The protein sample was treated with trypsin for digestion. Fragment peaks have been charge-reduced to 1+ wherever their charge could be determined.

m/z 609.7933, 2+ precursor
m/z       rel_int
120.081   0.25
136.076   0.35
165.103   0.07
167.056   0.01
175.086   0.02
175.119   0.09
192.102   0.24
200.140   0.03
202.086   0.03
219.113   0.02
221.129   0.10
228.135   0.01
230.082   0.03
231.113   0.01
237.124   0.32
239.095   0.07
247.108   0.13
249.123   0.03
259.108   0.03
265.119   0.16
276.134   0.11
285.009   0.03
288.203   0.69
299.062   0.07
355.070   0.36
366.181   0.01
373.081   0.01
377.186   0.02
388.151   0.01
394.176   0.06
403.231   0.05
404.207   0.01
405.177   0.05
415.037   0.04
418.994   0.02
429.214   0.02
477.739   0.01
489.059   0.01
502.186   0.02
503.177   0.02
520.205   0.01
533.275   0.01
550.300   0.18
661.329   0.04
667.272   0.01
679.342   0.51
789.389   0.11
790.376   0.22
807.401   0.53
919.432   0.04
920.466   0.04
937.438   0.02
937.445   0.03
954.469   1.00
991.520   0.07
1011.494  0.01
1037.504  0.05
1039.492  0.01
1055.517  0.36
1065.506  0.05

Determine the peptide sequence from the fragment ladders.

At charge 2+, a precursor m/z of 609.7933 gives a neutral mass of 1217.572 Da.

Series: y; read from: C-terminus; start: water plus a proton (19.018):
y1 175.119: +156.101 = R
y2 288.203: +113.084 = L/I
y3 403.231: +115.028 = D
y4 550.300: +147.069 = F
y5 679.342: +129.042 = E
y6 807.401: +128.059 = Q
y7 954.469: +147.068 = F
y8 1055.517: +101.048 = T
Between the last y ion and the whole peptide (MH+): 163.06 = Y

Sequence matched: YTFQEFDIR (theoretical mass 1217.572 Da). Note that the steps do not separate L from I.

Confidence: 0.99
Fragment ions: y1 = 175.119 | y2 = 288.203 | y3 = 403.231 | y4 = 550.300 | y5 = 679.342 | y6 = 807.401 | y6++ = 404.207 | y7 = 954.469 | y7++ = 477.739 | y8 = 1055.517 | b2 = 265.119 | y4-NH3 = 533.275 | y5-H2O = 661.329 | y6-H2O = 789.389 | y6-NH3 = 790.376 | y7-NH3 = 937.445 | y8-H2O = 1037.504 | b2-H2O = 247.108 | b3-H2O = 394.176 | a2 = 237.124 | internal TF-CO = 221.129 | internal TF-H2O = 231.113 | internal TF = 249.123 | internal FQ = 276.134 | internal TFQ = 377.186 | internal FQE = 405.177 | internal QEFD = 520.205 | imm(F) = 120.081 | imm(Y) = 136.076